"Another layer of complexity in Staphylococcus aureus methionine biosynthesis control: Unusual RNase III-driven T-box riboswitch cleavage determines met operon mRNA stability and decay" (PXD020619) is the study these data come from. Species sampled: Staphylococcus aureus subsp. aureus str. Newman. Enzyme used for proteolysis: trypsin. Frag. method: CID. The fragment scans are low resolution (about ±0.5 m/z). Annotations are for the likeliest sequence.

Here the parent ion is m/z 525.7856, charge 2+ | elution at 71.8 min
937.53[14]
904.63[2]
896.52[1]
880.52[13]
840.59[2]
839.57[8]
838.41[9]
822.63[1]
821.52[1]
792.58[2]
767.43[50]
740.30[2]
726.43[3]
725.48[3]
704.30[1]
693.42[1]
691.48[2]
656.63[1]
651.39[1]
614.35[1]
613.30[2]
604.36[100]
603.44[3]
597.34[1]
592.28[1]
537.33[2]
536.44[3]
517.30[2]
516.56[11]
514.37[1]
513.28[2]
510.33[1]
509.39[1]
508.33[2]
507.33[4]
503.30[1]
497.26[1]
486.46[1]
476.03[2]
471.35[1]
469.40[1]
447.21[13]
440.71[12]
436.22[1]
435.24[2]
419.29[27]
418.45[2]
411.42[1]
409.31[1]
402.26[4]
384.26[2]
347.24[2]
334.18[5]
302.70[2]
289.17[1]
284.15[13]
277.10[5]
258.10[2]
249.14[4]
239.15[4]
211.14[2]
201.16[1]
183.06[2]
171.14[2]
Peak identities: 347.24 y3 +SIK, 507.33 y4 +C[+57.0215], 604.36 y5 +P, 767.43 y6 +Y, 384.26 y6++, 880.52 y7 +L, 440.71 y7++, 937.53 y8 +G, 284.15 b3 +LGL, 447.21 b4 +Y, 419.29 a4, 516.56 parent-H2O++
ID: LGLYPC[+57.0215]SIK
Match probability: 99%
Calculated monoisotopic mass: 1049.5580 Da | Error: -1.2 ppm | Bonds covered: 6 of 8 | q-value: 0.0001 | Measured neutral mass: 1049.557 Da | Order not shown by the fragments: S7-K9